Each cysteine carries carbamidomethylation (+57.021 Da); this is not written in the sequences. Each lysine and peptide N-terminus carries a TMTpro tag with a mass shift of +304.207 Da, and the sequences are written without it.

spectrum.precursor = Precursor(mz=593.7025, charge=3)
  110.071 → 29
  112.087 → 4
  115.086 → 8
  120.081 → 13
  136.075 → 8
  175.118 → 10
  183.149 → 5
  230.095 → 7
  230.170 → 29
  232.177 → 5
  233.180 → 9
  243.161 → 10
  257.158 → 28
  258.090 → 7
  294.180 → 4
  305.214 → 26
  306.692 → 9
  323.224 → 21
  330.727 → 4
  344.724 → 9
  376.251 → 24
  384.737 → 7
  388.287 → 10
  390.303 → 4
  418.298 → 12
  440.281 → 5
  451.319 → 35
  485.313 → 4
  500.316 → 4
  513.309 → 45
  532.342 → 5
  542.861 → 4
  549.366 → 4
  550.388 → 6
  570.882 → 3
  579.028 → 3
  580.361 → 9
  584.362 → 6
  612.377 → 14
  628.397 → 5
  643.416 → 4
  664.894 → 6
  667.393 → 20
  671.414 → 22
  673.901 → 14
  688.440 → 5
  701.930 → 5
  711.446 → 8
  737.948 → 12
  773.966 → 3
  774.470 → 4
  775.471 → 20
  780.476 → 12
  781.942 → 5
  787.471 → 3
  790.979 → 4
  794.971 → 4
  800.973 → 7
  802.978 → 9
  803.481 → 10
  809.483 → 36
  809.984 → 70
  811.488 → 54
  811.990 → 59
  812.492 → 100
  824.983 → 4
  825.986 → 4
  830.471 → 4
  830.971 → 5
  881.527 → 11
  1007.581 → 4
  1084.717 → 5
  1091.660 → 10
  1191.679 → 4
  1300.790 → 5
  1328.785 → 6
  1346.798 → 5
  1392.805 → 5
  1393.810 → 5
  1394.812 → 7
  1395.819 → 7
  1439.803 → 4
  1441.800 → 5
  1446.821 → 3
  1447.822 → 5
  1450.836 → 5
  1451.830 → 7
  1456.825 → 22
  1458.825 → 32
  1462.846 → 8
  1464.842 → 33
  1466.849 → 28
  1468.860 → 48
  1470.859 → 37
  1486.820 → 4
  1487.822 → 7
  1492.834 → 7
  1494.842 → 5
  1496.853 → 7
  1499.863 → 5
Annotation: y_1 +K 451.319, y_2 +E 580.361, y_3 +S 667.393, y_4 +L 780.476, y_5 +T 881.527, y_7 +PL 1091.660, b_1 +L 418.298, b_2 +N 532.342, b_3 +R 688.440, b_3²⁺ 344.724, b_6²⁺ +PLT 500.316, b_9 +LSE 1328.785, b_9²⁺ 664.894, b_3-NH3 671.414, b_4-NH3²⁺ 384.737, a_1 390.303, a_9 1300.790, R-NH3 immonium 112.087, tag ion 305.214
Peptide call: LNRPLTLSEK
Confidence in the match: 90%
Matched intensity: 16%
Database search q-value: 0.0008
Order taken from the database: P4-L5

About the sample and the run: organism=Homo sapiens. Digest: trypsin. How were the spectra acquired? On Orbitrap Exploris 480, using HCD.